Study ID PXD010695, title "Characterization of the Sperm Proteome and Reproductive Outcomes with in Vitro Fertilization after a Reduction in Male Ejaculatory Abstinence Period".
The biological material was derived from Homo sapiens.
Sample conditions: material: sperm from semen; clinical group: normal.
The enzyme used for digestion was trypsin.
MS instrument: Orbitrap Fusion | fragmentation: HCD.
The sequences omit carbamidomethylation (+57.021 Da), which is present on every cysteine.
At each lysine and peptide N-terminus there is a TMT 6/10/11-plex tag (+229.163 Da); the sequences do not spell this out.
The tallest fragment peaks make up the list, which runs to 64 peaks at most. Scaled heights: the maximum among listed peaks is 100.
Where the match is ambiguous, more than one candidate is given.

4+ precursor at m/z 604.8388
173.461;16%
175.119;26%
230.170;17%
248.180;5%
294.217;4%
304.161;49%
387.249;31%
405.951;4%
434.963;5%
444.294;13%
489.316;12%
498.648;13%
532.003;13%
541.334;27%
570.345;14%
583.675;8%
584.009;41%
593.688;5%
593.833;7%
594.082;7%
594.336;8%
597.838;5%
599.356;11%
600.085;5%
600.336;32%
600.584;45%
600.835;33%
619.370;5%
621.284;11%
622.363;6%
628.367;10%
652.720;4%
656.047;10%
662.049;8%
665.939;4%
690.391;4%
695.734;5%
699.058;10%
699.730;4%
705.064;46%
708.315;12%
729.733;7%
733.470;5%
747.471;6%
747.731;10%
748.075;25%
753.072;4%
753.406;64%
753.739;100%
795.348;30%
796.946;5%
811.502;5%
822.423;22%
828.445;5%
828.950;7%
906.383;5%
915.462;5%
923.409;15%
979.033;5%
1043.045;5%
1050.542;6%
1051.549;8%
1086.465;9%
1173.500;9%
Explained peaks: 175.119 is y1; 304.161 is y2; 621.284 is y5; 708.315 is y6; 795.348 is y7; 923.409 is y8; 1086.465 is y9; 1173.500 is y10; 822.423 is y12^2; 915.462 is y14^2; 294.217 is b1^2; 387.249 is b3^2; 665.939 is b6^2; 444.294 is b6^3; 747.471 is b7^2; 498.648 is b7^3; 811.502 is b8^2; 541.334 is b8^3; 570.345 is b9^3; 599.356 is b10^3; 628.367 is b11^3; 662.049 is b12^3; 705.064 is b13^3; 748.075 is b14^3; 906.383 is y8-NH3; 600.336 is prec-H2O^4; 600.584 is prec-NH3^4; 230.170 is cleaved tag; 600.835 is prec-NH3^4 iso1
Peptide: KAN(+0.98)KISYQSSSTEER
Conf.: high
Other possibilities: none found
Modified residues: deamidation on N3 | Elemental formula: C95[13C]12H177N24[15N]3O35 | Mass error: +1.9 ppm | Explained intensity: 56% | Bonds covered: 12 of 14 | Organism: Homo sapiens | Precursor neutral mass: 2415.326 Da | Order not shown by the fragments: A2-N3, K4-I5